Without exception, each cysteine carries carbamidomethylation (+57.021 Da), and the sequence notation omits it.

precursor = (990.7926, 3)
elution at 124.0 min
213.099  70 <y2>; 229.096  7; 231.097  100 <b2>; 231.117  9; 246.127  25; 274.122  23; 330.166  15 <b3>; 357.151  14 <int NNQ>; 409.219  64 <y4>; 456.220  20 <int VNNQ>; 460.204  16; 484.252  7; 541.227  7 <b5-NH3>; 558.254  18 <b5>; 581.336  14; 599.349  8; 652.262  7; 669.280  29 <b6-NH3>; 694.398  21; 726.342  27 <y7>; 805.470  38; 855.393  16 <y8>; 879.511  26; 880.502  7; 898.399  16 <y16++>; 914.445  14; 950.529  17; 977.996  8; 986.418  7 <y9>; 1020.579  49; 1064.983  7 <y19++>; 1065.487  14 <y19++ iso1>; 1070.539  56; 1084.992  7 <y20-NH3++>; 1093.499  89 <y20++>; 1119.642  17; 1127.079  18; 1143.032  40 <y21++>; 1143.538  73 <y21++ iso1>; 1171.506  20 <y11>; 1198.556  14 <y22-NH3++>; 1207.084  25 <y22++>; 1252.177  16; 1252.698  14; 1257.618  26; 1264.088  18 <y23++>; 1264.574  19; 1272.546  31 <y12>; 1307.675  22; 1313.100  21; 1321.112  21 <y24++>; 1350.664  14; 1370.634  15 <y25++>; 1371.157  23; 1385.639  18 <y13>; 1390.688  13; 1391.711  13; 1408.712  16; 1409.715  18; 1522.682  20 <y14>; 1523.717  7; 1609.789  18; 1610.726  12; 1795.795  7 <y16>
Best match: TEVNNQVGSFVWSHLTNAMESTEPVHG
ID confidence: confident, 99%
Other candidates: none close
Formula: C128H192N36O44S
Monoisotopic mass: 2969.3614 Da
Intensity explained: 56%
Backbone bonds with an ion: 17 of 26
From protein: Vitellogenin domain-containing protein (NEMVEDRAFT_v1g84136, A7RK90)
Position in protein: 73-99
Precursor neutral mass: 2969.356 Da
Order taken from the database: T1-E2, S9-V11, W12-S13, N17-A18, S21-E23, P24-V25, H26-G27

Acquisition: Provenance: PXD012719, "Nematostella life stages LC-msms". Sample origin: Nematostella vectensis. Cleaved with trypsin. Mass spectrometer Q Exactive, fragmentation HCD.